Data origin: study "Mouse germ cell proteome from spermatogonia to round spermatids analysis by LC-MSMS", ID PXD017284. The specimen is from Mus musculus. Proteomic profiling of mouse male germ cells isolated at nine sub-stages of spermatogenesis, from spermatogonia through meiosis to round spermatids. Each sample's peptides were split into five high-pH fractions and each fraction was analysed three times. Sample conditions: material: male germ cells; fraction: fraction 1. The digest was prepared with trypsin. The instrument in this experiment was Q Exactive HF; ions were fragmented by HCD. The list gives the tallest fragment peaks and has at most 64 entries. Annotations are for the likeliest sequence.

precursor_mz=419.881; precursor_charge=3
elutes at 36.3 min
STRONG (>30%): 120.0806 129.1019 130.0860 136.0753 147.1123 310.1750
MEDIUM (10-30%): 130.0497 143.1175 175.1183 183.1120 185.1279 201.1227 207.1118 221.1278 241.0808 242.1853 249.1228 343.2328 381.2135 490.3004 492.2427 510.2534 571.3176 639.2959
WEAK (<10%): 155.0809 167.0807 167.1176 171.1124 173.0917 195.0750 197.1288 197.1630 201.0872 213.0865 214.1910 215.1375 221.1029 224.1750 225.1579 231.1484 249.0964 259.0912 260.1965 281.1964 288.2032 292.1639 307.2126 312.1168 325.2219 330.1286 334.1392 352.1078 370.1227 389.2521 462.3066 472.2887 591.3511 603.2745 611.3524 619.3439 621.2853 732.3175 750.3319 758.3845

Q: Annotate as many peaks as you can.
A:
* 147.1123 = y1
* 310.1750 = y2
* 381.2135 = y3
* 510.2534 = y4
* 639.2959 = y5
* 242.1853 = b2
* 343.2328 = b3
* 490.3004 = b4
* 619.3439 = b5
* 129.1019 = y1-H2O
* 130.0860 = y1-NH3
* 292.1639 = y2-H2O
* 492.2427 = y4-H2O
* 621.2853 = y5-H2O
* 750.3319 = y6-H2O
* 224.1750 = b2-H2O
* 225.1579 = b2-NH3
* 325.2219 = b3-H2O
* 472.2887 = b4-H2O
* 214.1910 = a2
* 462.3066 = a4
* 591.3511 = a5
* 173.0917 = int(EA-CO)
* 197.1288 = int(LT-H2O)
* 201.0872 = int(EA)
* 215.1375 = int(LT)
* 221.1278 = int(TF-CO)
* 241.0808 = int(EE-H2O)
* 249.1228 = int(TF)
* 259.0912 = int(EE)
* 312.1168 = int(EEA-H2O)
* 330.1286 = int(EEA)
* 120.0806 = Imm-F
* 136.0753 = Imm-Y

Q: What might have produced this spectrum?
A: KLTFEEEAYK (99%)

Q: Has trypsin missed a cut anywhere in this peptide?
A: Missed cleavages: 1; C-terminal to K1.

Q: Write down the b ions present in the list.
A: b2, b3, b4 and b5.

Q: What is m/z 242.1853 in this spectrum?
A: m/z 242.1853 corresponds to b2, i.e. the first 2 residues (KL), charge 1+.

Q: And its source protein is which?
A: Protein HTATIP2 (Htatip2, Q9Z2G9), residues 54 to 63.